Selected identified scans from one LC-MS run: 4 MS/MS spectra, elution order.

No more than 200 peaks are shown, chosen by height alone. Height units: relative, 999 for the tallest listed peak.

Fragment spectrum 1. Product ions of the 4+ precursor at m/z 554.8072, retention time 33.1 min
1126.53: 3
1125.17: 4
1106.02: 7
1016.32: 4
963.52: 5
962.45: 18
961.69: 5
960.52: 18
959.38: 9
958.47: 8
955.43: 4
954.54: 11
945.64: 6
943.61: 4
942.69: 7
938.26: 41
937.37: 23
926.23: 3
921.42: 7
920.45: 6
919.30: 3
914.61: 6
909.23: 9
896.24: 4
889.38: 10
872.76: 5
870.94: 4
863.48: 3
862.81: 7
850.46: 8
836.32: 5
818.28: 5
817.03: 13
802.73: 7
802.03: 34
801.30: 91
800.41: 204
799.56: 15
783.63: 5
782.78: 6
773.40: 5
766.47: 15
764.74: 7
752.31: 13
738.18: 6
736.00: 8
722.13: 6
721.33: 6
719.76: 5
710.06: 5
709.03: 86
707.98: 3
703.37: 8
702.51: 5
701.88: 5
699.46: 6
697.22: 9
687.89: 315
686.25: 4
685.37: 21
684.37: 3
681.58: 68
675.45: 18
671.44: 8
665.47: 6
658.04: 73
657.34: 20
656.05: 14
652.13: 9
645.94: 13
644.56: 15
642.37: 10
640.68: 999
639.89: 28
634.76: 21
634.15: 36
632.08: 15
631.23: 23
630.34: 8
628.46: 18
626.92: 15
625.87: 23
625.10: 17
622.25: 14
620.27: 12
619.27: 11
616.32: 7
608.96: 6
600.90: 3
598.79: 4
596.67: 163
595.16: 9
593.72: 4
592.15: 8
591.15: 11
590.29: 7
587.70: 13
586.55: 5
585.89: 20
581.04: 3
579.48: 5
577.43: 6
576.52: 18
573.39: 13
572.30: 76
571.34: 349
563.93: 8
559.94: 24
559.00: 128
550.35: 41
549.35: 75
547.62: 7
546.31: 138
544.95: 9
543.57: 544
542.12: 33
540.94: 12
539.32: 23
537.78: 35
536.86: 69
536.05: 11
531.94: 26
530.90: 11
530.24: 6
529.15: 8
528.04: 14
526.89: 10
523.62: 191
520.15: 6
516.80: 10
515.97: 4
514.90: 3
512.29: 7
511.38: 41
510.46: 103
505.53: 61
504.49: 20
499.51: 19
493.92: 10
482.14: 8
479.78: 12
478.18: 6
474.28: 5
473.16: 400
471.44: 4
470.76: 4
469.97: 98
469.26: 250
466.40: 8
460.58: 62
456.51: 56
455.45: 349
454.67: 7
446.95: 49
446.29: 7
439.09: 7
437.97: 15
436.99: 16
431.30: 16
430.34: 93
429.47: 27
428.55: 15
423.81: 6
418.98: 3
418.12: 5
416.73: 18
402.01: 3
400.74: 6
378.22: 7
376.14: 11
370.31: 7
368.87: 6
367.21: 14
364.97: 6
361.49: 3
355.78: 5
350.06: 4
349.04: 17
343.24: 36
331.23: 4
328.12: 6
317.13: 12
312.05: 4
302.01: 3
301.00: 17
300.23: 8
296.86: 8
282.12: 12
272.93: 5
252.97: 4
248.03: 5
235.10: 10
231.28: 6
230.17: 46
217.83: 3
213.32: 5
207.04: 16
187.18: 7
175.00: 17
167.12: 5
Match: (+229.16)-LIDNDHYAK(+229.16)EEIAAR, 99%
Marked peaks: 640.68 y_9++, 543.57 a_3 or y_12-H2O+++, 473.16 y_10+++, 571.34 b_3, 469.26 b_6++, 800.41 b_5, 523.62 y_7++, 596.67 b_11+++, 559.00 y_8++, 510.46 b_9+++, 430.34 y_4, 801.30 b_5 13C, 709.03 y_10++, 572.30 b_3 13C, 343.24 b_1, 685.37 b_4, 431.30 y_4 13C, 686.25 b_4 13C

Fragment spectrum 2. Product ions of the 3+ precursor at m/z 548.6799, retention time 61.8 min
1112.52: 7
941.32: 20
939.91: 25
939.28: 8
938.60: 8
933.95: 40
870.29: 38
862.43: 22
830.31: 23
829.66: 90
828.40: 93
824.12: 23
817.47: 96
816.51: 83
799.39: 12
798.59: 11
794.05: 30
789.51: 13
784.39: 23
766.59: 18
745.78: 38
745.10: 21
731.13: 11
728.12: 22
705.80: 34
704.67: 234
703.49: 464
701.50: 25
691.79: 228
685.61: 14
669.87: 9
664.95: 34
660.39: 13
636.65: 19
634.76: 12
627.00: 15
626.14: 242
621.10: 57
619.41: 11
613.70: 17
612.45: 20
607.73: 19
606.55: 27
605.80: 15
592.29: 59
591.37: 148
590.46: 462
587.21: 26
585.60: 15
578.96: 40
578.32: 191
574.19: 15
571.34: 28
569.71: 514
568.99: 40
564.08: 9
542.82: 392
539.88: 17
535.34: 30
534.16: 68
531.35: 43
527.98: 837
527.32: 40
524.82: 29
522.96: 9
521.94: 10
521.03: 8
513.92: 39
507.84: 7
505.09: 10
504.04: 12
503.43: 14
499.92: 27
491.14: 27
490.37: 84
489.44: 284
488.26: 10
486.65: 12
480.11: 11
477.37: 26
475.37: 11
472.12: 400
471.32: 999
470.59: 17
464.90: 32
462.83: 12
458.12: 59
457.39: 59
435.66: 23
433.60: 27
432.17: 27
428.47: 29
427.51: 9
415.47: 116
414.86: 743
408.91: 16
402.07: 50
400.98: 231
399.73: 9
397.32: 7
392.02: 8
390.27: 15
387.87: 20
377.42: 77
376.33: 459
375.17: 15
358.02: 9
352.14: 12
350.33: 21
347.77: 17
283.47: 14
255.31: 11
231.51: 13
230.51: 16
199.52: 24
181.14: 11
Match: (+229.16)-QYVAHILTLK(+229.16), 95%
Marked peaks: 471.32 b_6++, 527.98 b_7++, 414.86 b_5++, 703.49 y_4, 590.46 y_3, 376.33 y_1, 542.82 precursor-H2O+++, 489.44 y_2, 626.14 b_9-H2O++, 704.67 y_4 13C, 578.32 b_8++, 591.37 y_3 13C, 828.40 b_5, 490.37 y_2 13C, 816.51 y_5, 377.42 y_1 13C, 477.37 y_6++

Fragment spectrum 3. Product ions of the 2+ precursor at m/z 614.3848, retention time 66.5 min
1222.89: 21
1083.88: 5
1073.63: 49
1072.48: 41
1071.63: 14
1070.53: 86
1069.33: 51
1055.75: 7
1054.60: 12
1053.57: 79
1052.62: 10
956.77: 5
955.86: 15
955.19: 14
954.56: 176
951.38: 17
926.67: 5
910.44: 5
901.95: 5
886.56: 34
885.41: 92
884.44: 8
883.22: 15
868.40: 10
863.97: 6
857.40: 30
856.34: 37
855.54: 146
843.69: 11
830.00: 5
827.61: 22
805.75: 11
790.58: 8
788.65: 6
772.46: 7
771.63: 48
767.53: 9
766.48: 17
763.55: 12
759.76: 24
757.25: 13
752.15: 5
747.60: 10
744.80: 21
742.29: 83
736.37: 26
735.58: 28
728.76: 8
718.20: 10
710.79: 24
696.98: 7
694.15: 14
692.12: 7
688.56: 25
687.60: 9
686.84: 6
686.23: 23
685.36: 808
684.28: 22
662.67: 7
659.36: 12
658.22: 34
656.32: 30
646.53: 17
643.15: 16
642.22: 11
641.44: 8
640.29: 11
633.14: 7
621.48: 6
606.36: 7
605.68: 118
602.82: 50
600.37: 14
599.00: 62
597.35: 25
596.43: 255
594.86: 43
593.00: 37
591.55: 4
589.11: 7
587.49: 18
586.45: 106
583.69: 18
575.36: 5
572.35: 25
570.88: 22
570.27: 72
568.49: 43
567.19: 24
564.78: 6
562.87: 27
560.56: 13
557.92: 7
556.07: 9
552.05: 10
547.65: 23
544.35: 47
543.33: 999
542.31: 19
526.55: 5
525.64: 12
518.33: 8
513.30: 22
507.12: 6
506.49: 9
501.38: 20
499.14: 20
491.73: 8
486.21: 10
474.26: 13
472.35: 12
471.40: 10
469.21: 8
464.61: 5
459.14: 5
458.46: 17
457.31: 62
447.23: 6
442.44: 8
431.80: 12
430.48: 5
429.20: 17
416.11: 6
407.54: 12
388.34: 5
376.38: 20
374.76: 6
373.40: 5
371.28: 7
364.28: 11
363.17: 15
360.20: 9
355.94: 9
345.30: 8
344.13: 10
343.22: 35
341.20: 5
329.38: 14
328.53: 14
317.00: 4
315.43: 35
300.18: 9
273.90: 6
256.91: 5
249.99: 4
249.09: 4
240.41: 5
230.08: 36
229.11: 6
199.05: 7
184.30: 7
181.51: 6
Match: (+229.16)-LNLDGLVVR, 99%
Marked peaks: 543.33 y_5, 685.36 b_4, 954.56 b_7, 855.54 b_6, 605.68 precursor-H2O++, 885.41 y_8, 742.29 b_5, 1053.57 b_8, 570.27 b_3, 457.31 b_2, 771.63 y_7, 544.35 y_5 13C, 856.34 b_6 13C, 343.22 b_1, 658.22 y_6, 886.56 y_8 13C, 686.23 b_4 13C, 458.46 b_2 13C, 659.36 y_6 13C, 1054.60 b_8 13C, 772.46 y_7 13C

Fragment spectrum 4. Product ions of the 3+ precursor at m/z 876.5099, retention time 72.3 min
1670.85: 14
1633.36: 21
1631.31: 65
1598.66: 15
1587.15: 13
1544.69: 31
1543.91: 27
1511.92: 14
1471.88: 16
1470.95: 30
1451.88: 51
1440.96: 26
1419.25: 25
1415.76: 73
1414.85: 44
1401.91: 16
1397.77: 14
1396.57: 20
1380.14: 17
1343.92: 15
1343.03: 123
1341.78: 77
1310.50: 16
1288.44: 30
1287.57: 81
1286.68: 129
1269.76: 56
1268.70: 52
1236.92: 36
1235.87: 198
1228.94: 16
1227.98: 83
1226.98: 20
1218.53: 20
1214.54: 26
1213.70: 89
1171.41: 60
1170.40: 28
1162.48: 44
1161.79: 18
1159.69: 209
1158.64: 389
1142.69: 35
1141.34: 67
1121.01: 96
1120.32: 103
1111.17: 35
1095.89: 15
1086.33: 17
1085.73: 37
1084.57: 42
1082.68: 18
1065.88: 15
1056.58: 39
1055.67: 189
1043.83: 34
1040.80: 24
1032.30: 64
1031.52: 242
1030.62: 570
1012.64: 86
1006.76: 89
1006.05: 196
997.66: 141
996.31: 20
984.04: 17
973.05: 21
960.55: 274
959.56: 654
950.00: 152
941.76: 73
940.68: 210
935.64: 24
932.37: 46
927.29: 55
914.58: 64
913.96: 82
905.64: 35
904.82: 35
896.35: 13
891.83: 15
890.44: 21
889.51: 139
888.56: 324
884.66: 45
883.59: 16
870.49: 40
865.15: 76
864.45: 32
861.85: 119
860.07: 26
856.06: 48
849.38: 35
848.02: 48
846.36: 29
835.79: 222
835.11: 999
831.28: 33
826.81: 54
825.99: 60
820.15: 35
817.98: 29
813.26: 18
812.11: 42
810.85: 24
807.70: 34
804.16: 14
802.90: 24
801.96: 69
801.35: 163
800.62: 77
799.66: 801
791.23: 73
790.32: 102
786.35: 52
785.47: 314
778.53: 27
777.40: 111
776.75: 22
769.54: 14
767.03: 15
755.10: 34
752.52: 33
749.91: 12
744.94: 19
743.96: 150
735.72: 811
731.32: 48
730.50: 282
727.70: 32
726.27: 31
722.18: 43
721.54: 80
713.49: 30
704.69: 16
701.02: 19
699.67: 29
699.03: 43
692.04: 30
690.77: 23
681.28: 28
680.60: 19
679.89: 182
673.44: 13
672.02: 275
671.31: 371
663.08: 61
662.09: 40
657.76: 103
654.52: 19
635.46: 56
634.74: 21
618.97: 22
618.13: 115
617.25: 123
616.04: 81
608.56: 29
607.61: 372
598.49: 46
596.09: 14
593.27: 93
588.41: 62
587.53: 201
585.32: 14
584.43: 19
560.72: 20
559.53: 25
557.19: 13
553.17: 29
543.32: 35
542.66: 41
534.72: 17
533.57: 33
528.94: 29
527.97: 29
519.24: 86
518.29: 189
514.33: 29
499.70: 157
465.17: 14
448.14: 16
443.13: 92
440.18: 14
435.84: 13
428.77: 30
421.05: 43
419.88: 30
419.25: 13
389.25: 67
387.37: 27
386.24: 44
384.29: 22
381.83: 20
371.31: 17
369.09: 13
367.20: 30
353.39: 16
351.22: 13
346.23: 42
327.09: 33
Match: (+229.16)-K(+229.16)PSLLSEQQQAASALVETIR, 99%
Marked peaks: 835.11 b_11++, 735.72 b_9++, 799.66 b_10++, 959.56 y_9, 1030.62 y_10, 1158.64 y_11, 607.61 b_7++, 671.31 b_8++, 888.56 y_8, 730.50 y_6, 960.55 y_9 13C, 1031.52 y_10 13C, 940.68 b_14-H2O++, 1159.69 y_11 13C, 587.53 b_1, 1006.05 b_15++, 1055.67 b_16++, 518.29 y_4, 801.35 y_7, 499.70 b_5++, 950.00 b_14++, 997.66 b_5, 889.51 y_8 13C, 1286.68 y_12, 617.25 y_5, 1120.32 b_17++, 443.13 b_4++, 1213.70 b_7, 519.24 y_4 13C, 913.96 b_13++, 1287.57 y_12 13C, 1341.78 b_8, 389.25 y_3, 588.41 b_1 13C, 1451.88 b_9-H2O, 731.32 y_6 13C, 884.66 b_4, 1414.85 y_13, 1543.91 y_14, 1214.54 b_7 13C

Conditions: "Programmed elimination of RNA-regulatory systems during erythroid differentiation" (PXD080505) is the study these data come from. The study covers Homo sapiens and Mus musculus. The study asks how the CTLH (GID) ubiquitin ligase complex, directed by YPEL5, eliminates RNA-regulatory proteins during late erythropoiesis. These runs are the 12 basic reversed-phase fractions of one TMT-multiplexed proteomics experiment on sorted blood reticulocytes, apparently comparing mice deficient in UBE2H or MAEA (CTLH pathway components) with controls. The sample: material: sorted blood reticulocytes; method: TMT multiplexed, SPS-MS3 with FAIMS; fraction: BPRP fraction 02. Digested with trypsin. Fragment ions were generated by CID. Fragment m/z values are accurate only to about 0.5.